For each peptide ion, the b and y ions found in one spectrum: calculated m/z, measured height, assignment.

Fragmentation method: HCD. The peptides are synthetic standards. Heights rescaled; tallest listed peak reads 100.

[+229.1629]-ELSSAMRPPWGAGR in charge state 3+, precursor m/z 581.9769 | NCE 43
175.119 32 y1+
232.140 6 y2+
303.178 5 y3+
322.169 16 y6++
359.213 48 b1+
360.199 19 y4+
370.696 18 y7++
448.746 2 y8++
472.297 33 b2+
502.773 23 b7++
514.266 2 y9++
546.278 19 y5+
549.785 4 y10++
559.329 22 b3+
593.301 3 y11++
636.817 5 y12++
643.331 45 y6+
646.361 41 b4+
693.359 18 y13++
717.398 46 b5+
721.377 10 b11++
740.384 100 y7+
756.895 2 b12++
785.406 6 b13++
848.439 16 b6+

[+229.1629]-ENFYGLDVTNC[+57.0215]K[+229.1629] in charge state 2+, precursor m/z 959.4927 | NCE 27
359.213 64 b1+
376.276 37 y1+
473.256 41 b2+
536.306 34 y2+
620.324 58 b3+
650.349 34 y3+
751.397 50 y4+
783.387 62 b4+
840.409 22 b5+
850.465 100 y5+
953.493 36 b6+
965.492 41 y6+
1068.520 70 b7+
1078.576 12 y7+
1135.598 43 y8+
1167.588 18 b8+
1268.636 9 b9+
1298.661 22 y9+
1382.679 5 b10+
1542.710 5 b11+
1559.773 9 y11+

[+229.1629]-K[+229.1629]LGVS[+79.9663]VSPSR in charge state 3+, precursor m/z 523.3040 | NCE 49
175.119 100 y1+
262.151 4 y2+
294.218 22 b1++
350.760 11 b2++
359.204 25 y3+
379.270 46 b3++
428.805 19 b4++
446.236 15 y4+
545.304 10 y5+
587.428 6 b1+

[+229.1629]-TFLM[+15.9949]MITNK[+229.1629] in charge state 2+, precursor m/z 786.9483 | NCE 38
331.218 50 b1+
376.276 32 y1+
478.286 55 b2+
490.319 32 y2+
591.370 100 b3+
704.450 24 y4+
738.406 10 b4+
835.491 23 y5+
869.446 8 b5+
982.530 6 b6+
1083.578 2 b7+
1197.621 2 b8+
1242.679 1 y8+

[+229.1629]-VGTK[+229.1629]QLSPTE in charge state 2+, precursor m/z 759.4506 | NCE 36
148.060 3 y1+
249.108 10 y2+
329.239 21 b1+
346.161 33 y3+
386.260 5 b2+
433.193 10 y4+
486.816 43 b5++
487.308 24 b3+
543.358 53 b6++
586.874 100 b7++
635.400 3 b8++
685.924 18 b9++
972.624 9 b5+
1031.593 3 y7+
1085.708 7 b6+
1132.641 2 y8+
1172.740 10 b7+
1189.663 6 y9+

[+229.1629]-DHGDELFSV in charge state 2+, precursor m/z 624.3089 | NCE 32
118.086 3 y1+
205.118 17 y2+
327.656 16 b4++
345.197 3 b1+
352.187 4 y3+
392.177 100 b5++
448.719 63 b6++
482.256 4 b2+
522.253 6 b7++
539.278 2 b3+
565.769 5 b8++
654.304 8 b4+
783.347 24 b5+
896.431 24 b6+
1043.500 6 b7+

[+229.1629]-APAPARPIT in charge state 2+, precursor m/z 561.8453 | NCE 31
301.207 100 b1+
327.700 3 y6++
330.202 12 y3+
397.248 75 b6++
398.260 2 b2+
411.745 2 y8++
445.774 4 b7++
469.297 28 b3+
486.303 1 y4+
502.316 38 b8++
637.387 8 b5+
654.393 11 y6+
725.430 2 y7+
793.488 2 b6+
822.483 81 y8+

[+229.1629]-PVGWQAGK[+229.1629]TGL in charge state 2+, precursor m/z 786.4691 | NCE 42
189.123 2 y2+
290.171 1 y3+
327.223 18 b1+
426.291 100 b2+
483.313 95 b3+
641.887 18 b8++
647.429 22 y4+
669.392 46 b4+
692.411 5 b9++
704.450 53 y5+
720.922 5 b10++
775.488 52 y6+
797.451 55 b5+
868.488 25 b6+
903.546 29 y7+
925.509 15 b7+
1089.625 10 y8+
1146.647 26 y9+
1245.715 6 y10+

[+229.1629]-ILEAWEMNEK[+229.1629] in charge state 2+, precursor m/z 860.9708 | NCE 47
343.254 100 b1+
376.276 26 y1+
456.338 49 b2+
505.318 10 y2+
585.381 81 b3+
619.361 9 y3+
656.418 36 b4+
750.402 7 y4+
842.497 7 b5+
879.444 3 y5+
971.540 6 b6+
1065.524 1 y6+

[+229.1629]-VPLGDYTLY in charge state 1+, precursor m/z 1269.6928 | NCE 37
295.165 2 y2+
329.239 100 b1+
426.291 11 b2+
539.375 10 b3+
596.397 5 b4+
711.424 37 b5+
874.487 8 b6+
941.461 2 y8+
975.535 6 b7+
1088.619 1 b8+

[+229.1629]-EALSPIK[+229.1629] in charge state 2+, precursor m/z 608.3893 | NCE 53
359.213 100 b1+
376.276 34 y1+
429.287 2 y6++
430.250 65 b2+
489.360 6 y2+
543.334 18 b3+
586.413 8 y3+
630.366 6 b4+
673.445 3 y4+